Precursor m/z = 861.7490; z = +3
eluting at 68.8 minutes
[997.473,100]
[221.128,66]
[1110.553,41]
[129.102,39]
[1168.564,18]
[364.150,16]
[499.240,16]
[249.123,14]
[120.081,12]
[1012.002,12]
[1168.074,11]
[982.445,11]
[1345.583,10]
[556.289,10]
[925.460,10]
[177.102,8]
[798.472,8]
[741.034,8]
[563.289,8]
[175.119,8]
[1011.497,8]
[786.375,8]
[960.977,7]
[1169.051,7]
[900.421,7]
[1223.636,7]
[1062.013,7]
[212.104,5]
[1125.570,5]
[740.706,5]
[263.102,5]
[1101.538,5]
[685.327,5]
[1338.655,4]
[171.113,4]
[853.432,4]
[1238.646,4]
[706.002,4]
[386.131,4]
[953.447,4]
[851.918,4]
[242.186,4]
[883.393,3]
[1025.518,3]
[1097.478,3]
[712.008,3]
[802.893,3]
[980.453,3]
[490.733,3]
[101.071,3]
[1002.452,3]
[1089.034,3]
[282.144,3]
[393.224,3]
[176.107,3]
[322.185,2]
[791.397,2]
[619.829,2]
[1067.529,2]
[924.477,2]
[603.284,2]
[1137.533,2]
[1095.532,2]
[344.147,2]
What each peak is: no assignments
Potential peptides: no reliable match

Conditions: Species in the dataset: Mus musculus and Rattus norvegicus. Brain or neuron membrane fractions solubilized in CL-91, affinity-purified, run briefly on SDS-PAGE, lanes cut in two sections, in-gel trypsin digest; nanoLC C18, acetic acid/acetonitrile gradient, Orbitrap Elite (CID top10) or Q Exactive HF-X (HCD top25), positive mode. Protease used: trypsin.